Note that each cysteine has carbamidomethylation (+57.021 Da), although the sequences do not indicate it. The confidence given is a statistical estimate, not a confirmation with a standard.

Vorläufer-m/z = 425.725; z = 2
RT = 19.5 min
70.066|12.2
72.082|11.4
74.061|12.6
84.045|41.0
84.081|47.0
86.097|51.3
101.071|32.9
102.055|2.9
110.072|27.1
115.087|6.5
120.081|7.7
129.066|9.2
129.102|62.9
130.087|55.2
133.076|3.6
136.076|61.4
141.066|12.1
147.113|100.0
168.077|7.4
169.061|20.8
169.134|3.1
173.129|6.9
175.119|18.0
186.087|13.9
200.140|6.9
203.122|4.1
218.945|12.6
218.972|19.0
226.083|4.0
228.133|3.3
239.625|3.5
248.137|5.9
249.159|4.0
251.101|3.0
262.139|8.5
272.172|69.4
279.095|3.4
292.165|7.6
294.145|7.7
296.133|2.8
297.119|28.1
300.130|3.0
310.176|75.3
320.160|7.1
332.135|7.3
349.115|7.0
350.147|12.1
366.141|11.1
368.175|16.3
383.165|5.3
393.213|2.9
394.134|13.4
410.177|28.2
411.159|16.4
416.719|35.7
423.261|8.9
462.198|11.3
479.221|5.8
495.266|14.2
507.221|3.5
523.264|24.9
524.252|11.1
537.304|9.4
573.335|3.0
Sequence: QGQNIYK
P(correct): 99%
Chemical formula: C37H59N11O12
Calculated monoisotopic mass: 849.4345 Da
Bond coverage: 5 of 6
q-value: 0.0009
Measured neutral mass: 849.435 Da
Assigned peaks: 147.113 -> y1; 310.176 -> y2; 423.261 -> y3; 537.304 -> y4; 186.087 -> b2; 129.102 -> y1-18; 130.087 -> y1-17; 292.165 -> y2-18; 168.077 -> b2-18; 169.061 -> b2-17; 296.133 -> b3-18; 297.119 -> b3-17; 410.177 -> b4-18; 411.159 -> b4-17; 523.264 -> b5-18; 524.252 -> b5-17; 101.071 -> a1; 416.719 -> parent-18(2+); 200.140 -> NI-28 internal; 228.133 -> NI internal; 300.130 -> GQN internal; 84.045 -> imm Q-17; 84.081 -> imm K-17; 86.097 -> imm L/I; 136.076 -> imm Y

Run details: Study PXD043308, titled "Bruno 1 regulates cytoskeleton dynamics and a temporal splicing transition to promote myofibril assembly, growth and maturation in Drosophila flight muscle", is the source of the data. This one is from Drosophila melanogaster. The sample: material: flight muscle. The protease here was trypsin. The spectra come from Q Exactive HF, and fragmentation was by HCD.